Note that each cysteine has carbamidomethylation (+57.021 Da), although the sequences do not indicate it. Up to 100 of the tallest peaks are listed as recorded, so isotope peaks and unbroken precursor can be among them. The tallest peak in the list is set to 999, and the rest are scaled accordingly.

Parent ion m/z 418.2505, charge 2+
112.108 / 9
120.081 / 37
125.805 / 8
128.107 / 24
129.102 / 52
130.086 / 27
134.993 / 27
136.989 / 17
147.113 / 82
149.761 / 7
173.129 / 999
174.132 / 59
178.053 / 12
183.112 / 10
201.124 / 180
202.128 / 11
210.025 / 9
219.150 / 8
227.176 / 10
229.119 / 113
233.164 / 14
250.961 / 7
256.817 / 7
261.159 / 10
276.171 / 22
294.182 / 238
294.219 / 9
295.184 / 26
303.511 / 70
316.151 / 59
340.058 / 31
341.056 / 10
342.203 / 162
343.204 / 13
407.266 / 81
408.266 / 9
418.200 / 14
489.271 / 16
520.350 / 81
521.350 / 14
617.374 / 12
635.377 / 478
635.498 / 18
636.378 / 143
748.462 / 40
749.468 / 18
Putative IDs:
1. SLDLLFK: very strong
Modified residues: none; Elemental formula: C40H66N8O11; Calculated monoisotopic mass: 834.4851 Da; Mass error: +1.6 ppm; Share of listed intensity explained: 91%; From protein: S-layer homology domain-containing protein (KB449_35480, A0ABT6TTT8); Neutral mass: 834.486 Da; Stretches of unproven order: none
Peak assignments: 120.081 [Imm-F] | 129.102 [y1-18] | 130.086 [y1-17] | 147.113 [y1] | 173.129 [a2] | 174.132 [a2 iso1] | 183.112 [b2-18] | 201.124 [b2] | 202.128 [b2 iso1] | 227.176 [internal-LL] | 229.119 [internal-LD] | 233.164 [internal-LF-28] | 261.159 [internal-LF] | 276.171 [y2-18] | 294.182 [y2] | 295.184 [y2 iso1] | 316.151 [b3] | 342.203 [internal-LDL] | 343.204 [internal-LDL iso1] | 407.266 [y3] | 408.266 [y3 iso1] | 489.271 [internal-DLLF] | 520.350 [y4] | 521.350 [y4 iso1] | 635.377 [y5] | 636.378 [y5 iso1] | 748.462 [y6] | 749.468 [y6 iso1]

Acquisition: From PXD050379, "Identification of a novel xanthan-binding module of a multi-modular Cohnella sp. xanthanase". Sample from Cohnella sp. The sample: strain: 56 VKM B-36720; genome: JAZDQE000000000; material: culture supernatant (secretome); extract: in-gel tryptic digest. Digestion was done with trypsin. Instrument: Q Exactive HF, HCD.